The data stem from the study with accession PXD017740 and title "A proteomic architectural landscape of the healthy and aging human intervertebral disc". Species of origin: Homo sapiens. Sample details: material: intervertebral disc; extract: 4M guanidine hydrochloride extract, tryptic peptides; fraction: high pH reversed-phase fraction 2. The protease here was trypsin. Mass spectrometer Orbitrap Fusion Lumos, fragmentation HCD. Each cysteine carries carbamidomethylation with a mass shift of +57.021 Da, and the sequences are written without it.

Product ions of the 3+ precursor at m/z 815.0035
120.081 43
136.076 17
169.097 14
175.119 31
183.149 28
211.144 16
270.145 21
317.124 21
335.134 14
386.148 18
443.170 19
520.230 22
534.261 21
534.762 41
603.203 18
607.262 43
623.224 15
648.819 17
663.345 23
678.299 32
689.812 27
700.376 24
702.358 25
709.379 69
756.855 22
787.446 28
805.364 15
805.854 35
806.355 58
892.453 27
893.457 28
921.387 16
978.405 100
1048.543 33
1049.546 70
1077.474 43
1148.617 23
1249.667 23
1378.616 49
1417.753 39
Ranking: {"[+43.0058]-GSFQCGPCQPGFVGDQASGCQR": 0.80, "other": 0.20}
Explained peaks:
978.405,y9
806.355,y7
1378.616,y13
607.262,y5
120.081,imm F
1077.474,y10
678.299,y6
175.119,y1
689.812,y13(2+)
520.230,y4
317.124,b3-H2O
443.170,int(QCGP)
386.148,int(PCQ)
921.387,y8
623.224,b5
335.134,b3